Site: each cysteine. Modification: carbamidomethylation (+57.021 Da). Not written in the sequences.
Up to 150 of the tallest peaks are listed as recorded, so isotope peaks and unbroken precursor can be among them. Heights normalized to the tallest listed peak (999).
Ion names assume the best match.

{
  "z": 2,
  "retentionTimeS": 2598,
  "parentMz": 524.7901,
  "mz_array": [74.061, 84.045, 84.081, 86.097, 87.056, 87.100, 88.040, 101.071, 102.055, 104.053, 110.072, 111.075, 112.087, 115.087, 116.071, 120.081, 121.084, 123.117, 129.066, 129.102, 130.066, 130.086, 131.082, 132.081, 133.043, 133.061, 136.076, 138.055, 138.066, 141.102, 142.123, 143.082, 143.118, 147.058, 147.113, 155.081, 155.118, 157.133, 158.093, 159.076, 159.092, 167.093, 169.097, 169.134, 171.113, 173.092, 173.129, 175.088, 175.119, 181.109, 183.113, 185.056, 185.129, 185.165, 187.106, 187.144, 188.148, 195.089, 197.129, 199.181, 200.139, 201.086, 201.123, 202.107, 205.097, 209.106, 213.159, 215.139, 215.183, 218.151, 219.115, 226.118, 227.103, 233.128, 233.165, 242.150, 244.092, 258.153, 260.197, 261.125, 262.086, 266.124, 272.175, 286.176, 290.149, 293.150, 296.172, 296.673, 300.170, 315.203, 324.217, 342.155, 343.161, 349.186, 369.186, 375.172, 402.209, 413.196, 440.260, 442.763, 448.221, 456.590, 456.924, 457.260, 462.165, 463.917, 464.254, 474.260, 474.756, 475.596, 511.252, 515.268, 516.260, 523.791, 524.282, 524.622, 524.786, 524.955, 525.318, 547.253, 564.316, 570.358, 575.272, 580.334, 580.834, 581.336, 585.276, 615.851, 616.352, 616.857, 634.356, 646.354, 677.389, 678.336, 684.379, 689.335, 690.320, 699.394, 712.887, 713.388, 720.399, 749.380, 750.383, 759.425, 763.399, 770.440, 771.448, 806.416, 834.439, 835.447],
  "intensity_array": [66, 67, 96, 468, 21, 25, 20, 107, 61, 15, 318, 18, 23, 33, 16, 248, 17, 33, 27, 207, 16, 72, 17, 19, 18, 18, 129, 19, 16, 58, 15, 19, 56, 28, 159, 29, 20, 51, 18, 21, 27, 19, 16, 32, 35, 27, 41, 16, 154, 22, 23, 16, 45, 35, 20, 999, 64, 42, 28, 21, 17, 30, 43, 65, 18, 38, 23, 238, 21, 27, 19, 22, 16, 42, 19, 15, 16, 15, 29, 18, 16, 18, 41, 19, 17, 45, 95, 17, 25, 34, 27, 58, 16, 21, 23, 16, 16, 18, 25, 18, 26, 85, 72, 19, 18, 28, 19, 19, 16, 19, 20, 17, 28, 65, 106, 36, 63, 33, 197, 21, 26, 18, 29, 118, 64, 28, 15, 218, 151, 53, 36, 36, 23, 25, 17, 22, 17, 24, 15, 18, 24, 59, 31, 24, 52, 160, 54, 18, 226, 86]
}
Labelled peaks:
m/z 147.11: y1
m/z 260.20: y2
m/z 634.36: y5
m/z 763.40: y6
m/z 834.44: y7
m/z 474.26: y8 2+
m/z 215.14: b2
m/z 286.18: b3
m/z 129.10: y1-H2O
m/z 130.09: y1-NH3
m/z 570.36: y5-CH4SO
m/z 770.44: y7-CH4SO
m/z 197.13: b2-H2O
m/z 511.25: b5-H2O
m/z 74.06: a1
m/z 187.14: a2
m/z 524.79: precursor 2+
m/z 375.17: internal NM[Oxidation]L
m/z 462.17: internal AENM[Oxidation]
m/z 84.05: immonium E-H2O
m/z 84.08: immonium K-NH3
m/z 86.10: immonium L/I
m/z 87.06: immonium N
m/z 102.06: immonium E
m/z 104.05: immonium M
m/z 87.10: immonium L/I isotope
m/z 188.15: a2 isotope
m/z 771.45: y7-CH4SO isotope
m/z 835.45: y7 isotope
Top candidate: TLAENM[Oxidation]LLK
How sure: near certain, 99%
Monoisotopic mass: 1047.5634 Da; Mass error: +2.1 ppm; Matched intensity: 41%; Measured neutral mass: 1047.566 Da

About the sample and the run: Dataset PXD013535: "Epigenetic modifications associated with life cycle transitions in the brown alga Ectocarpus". Species sampled: Ectocarpus siliculosus. Sample details: strain: Ec32; material: histones from isolated nuclei; extract: acid-extracted histones, SDS-PAGE gel band, protease digest. Proteins were proteolysed with trypsin. The instrument in this experiment was Q Exactive HF-X; ions were fragmented by HCD.